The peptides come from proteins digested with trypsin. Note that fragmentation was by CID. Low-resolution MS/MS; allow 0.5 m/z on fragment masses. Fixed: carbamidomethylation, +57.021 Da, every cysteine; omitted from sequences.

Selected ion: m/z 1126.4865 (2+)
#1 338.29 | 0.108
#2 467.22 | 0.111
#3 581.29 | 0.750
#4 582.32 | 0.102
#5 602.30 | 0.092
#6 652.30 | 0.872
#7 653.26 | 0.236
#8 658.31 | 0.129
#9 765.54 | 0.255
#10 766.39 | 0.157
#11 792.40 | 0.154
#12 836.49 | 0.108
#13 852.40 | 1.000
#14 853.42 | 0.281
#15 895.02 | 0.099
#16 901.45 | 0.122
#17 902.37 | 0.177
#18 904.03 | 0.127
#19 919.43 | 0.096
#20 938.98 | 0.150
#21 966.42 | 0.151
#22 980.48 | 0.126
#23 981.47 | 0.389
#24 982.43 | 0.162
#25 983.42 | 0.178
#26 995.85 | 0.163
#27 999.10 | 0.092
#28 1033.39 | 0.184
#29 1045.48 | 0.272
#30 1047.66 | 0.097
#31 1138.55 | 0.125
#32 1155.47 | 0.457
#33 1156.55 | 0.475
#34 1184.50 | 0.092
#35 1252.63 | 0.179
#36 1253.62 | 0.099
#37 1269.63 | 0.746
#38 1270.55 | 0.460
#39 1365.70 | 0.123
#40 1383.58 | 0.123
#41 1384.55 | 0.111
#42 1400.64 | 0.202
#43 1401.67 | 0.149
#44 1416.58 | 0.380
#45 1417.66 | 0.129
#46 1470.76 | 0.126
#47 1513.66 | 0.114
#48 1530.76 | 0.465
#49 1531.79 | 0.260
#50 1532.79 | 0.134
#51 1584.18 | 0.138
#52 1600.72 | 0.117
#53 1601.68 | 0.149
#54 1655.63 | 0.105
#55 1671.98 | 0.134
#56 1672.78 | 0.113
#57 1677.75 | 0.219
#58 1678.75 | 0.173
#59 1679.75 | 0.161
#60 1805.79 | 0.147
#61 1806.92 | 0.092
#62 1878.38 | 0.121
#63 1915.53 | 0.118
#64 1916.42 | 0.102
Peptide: VM[Oxidation]EAQM[Oxidation]NFNSSESLANEYR 99%
Modifications: oxidation on M2 and oxidation on M6 | Calculated mass: 2250.9521 Da | Backbone bonds with an ion: 15 of 18 | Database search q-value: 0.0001 | Source protein: Uncharacterized protein (Bd3772, Q6MGZ3) | Observed mass: 2250.958 Da | Order not fixed by the main ion series: V1-E3, Y18-R19
Fragment matches: 338.29 (y2), 467.22 (y3), 581.29 (y4), 582.32 (y4 13C), 652.30 (y5), 653.26 (y5 13C), 765.54 (y6), 766.39 (y6 13C), 836.49 (b7), 852.40 (y7), 853.42 (y7 13C), 938.98 (y16++), 966.42 (b8-NH3), 981.47 (y8), 982.43 (y8 13C), 983.42 (b8), 1138.55 (y10-NH3), 1155.47 (y10), 1184.50 (b10), 1252.63 (y11-NH3), 1253.62 (y11-NH3 13C), 1269.63 (y11), 1270.55 (y11 13C), 1383.58 (b12-NH3), 1384.55 (b12-NH3 13C), 1400.64 (b12), 1401.67 (b12 13C), 1416.58 (y12), 1417.66 (y12 13C), 1513.66 (y13-NH3), 1530.76 (y13), 1531.79 (y13 13C), 1600.72 (b14), 1677.75 (y14), 1678.75 (y14 13C), 1805.79 (y15), 1806.92 (y15 13C)